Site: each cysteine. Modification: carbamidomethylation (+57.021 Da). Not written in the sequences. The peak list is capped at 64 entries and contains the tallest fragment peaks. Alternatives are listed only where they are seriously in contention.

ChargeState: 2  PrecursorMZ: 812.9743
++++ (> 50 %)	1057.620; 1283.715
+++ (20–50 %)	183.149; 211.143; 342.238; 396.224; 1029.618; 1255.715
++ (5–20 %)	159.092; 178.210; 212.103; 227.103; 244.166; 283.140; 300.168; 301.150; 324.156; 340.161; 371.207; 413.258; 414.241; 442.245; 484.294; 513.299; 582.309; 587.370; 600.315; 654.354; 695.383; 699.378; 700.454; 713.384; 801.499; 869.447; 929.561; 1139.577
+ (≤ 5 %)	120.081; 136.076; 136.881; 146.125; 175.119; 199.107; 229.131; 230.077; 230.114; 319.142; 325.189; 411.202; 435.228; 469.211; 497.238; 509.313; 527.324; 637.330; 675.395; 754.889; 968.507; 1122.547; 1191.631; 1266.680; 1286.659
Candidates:
* RFGLLLTQQPEPIL 90%
Modifications: none
Elemental formula: C76H125N19O20
Monoisotopic mass: 1623.9348 Da
Neutral mass: 1623.934 Da
Order taken from the database: R1-L5, P10-E11, P12-L14
Ion assignments: 120.081 is imm F; 324.156 is internal-PEP; 342.238 is y3; 587.370 is b5; 700.454 is b6; 801.499 is b7; 929.561 is b8; 1029.618 is a9; 1057.620 is b9; 1255.715 is a11; 1266.680 is b11-NH3; 1283.715 is b11

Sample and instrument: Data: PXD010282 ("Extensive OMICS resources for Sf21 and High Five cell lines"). Organisms in this study: Spodoptera frugiperda and Trichoplusia ni. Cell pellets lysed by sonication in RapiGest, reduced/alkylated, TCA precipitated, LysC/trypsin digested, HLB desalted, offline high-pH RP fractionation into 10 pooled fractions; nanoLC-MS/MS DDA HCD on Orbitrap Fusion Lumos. Experimental condition: strain: High Five; material: cells; extract: tryptic peptides, high pH reversed-phase prefractionated; method: MaxQuant Andromeda peak list, HCD FTMS. The sample was digested using trypsin. Charge deconvolution was applied to those fragments whose charge was readable.